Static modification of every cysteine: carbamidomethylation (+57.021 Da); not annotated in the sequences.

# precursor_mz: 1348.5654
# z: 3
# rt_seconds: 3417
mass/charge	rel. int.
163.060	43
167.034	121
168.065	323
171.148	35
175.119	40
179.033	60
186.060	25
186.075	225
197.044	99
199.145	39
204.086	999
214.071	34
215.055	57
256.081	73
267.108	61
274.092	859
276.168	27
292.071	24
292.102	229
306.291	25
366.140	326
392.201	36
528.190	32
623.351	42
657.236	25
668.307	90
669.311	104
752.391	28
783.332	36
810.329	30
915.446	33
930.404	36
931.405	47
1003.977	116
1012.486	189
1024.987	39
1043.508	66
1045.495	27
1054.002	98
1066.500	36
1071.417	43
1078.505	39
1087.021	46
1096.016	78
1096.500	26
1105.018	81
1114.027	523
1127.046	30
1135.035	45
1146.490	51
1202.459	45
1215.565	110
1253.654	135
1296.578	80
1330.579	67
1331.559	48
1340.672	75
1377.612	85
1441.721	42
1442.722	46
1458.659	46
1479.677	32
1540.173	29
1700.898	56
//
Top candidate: HENTTTSPIQYEFSLTR with an N-glycan of about 2020 Da, composition not settled
Estimated probability: 0.90
Precursor neutral mass: 4042.674 Da
Fragment annotation:
mz,ion
175.119,y1
276.168,y2
623.351,y5
752.391,y6
915.446,y7
1043.508,y8
1253.654,y10
1340.672,y11
1441.721,y12
267.108,b2
168.065,HexNAc-2H2O oxonium
186.075,HexNAc-H2O oxonium
204.086,HexNAc oxonium
366.140,HexHexNAc oxonium
528.190,Hex2HexNAc oxonium
1012.486,Y0++
1114.027,Y1++
1215.565,Y2++
1296.578,Y3++
1377.612,Y4++
1458.659,Y5++
1442.722,y12 isotope

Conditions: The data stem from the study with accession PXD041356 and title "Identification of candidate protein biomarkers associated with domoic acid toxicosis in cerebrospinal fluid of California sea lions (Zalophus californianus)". Material from Zalophus californianus was analysed. The sample: material: cerebrospinal fluid; setting: stranded animals in rehabilitation, collected post-mortem. Protein digestion was performed with trypsin. Recorded on Orbitrap Fusion Lumos.